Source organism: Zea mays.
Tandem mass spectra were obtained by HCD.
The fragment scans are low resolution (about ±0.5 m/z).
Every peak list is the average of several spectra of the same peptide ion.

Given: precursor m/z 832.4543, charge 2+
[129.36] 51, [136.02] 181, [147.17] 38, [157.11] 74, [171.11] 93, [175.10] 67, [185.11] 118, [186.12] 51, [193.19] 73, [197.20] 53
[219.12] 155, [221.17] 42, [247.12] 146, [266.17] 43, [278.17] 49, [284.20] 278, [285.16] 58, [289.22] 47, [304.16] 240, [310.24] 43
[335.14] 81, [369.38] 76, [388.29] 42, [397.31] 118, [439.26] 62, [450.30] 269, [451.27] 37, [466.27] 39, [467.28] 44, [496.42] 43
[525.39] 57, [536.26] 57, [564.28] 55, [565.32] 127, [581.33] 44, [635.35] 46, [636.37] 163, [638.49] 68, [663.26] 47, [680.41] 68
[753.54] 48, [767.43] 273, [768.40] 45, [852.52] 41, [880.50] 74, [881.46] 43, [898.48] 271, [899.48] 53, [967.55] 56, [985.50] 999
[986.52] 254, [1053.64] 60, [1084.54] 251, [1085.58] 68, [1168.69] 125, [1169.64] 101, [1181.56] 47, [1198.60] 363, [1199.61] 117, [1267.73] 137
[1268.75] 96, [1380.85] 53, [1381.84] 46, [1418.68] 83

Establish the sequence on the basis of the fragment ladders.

Precursor m/z 832.4543, charge 2+, neutral mass 1662.894 Da.

y series, read from the C-terminus, beginning at water plus a proton (19.018):
y1 147.17: +128.15 = K/Q
y3 289.22: +142.05 = possibly A + A
y4 388.29: +99.07 = V
y5 525.39: +137.10 = H
y6 638.49: +113.10 = L/I
y7 753.54: +115.05 = D
y8 852.52: +98.98 = V
y10 1053.64: +201.12 = a gap, perhaps N + S
y11 1168.69: +115.05 = D
y12 1267.73: +99.04 = V
y13 1380.85: +113.12 = L/I
From: last y ion; to: whole peptide (MH+); difference: 283.05 = a gap, perhaps P + W

Reading the b ions from the N-terminus, with a proton (1.007) as the start:
b2 185.11: +184.10 = a gap, perhaps A + L/I, or P + S
b3 284.20: +99.09 = V
b4 397.31: +113.11 = L/I
b5 496.42: +99.11 = V

That gives {184.10}VLVD{201.12}VDLHV{142.05}(K/Q); these steps do not settle the rest. Mass does not tell L from I, so L stands for either.

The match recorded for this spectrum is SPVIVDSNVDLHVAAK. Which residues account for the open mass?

SP accounts for the 184.10 gap (calc. 184.085).
SN accounts for the 201.12 gap (calc. 201.075).
AA accounts for the 142.05 gap (calc. 142.074).
Whole peptide: calculated 1662.894 Da, measured 1662.894.

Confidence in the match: high, 99%
Annotated peaks: 284.20 is b3; 1267.73 is y12; 1168.69 is y11; 397.31 is b4; 185.11 is b2; 1169.64 is y11 M+1; 1268.75 is y12 M+1; 369.38 is a4; 157.11 is a2; 638.49 is y6; 680.41 is b7-H2O; 1053.64 is y10; 525.39 is y5; 1380.85 is y13; 753.54 is y7; 289.22 is y3; 1381.84 is y13 M+1; 496.42 is b5; 266.17 is b3-H2O; 388.29 is y4; 852.52 is y8; 147.17 is y1